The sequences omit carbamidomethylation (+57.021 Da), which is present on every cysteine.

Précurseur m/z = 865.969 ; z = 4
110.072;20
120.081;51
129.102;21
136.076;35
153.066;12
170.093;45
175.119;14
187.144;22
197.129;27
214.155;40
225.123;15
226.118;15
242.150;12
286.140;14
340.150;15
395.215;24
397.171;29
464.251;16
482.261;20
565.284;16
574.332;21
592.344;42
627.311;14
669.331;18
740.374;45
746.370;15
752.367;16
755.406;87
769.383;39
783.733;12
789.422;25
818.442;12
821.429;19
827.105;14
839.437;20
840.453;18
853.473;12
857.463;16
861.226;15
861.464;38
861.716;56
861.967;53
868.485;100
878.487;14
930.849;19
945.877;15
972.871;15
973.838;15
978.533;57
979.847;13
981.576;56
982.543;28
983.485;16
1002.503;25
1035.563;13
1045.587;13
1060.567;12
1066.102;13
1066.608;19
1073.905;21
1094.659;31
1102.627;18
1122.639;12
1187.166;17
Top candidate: (ac)-QIDGIGSGVNFQLNNQHKFNILILYSTTRK, 0.60
Measured neutral mass: 3459.847 Da
Peak assignments: y7 868.485 | y6 755.406 | prec-NH3⁴⁺ 861.716 | y8 981.576 | prec-NH3⁴⁺ isotope 861.967 | imm F 120.081 | y5 592.344 | prec-H2O⁴⁺ 861.464 | imm Y 136.076 | y9 1094.659 | y1-H2O 129.102 | y5-H2O 574.332 | imm H 110.072 | b8-H2O 752.367 | b10 983.485 | internal-IDG 286.140 | y17²⁺ 1045.587

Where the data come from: The sample was sourced from Homo sapiens. Digested with trypsin. The data were collected using HCD fragmentation.